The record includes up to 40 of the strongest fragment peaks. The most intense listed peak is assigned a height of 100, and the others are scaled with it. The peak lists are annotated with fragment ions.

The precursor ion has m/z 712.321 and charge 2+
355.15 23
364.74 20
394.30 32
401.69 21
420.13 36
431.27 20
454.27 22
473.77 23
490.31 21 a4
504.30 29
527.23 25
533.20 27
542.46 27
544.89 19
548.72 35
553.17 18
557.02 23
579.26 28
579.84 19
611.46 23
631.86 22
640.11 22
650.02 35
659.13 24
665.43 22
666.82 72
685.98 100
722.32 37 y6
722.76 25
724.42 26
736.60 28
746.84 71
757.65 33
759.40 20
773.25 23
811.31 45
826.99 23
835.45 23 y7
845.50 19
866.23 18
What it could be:
1. YPEQAIESDDTR: 0.60
Neutral mass: 1422.627 Da

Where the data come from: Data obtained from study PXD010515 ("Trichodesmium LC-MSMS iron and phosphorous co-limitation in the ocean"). The biological material was derived from Trichodesmium erythraeum IMS101. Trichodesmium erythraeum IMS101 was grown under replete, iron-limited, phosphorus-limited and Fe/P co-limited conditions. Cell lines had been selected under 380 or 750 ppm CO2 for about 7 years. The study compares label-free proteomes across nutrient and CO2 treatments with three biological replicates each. enzyme=trypsin. Instrument used: Orbitrap Fusion. Fragments were measured at unit resolution, so match them within 0.5 m/z.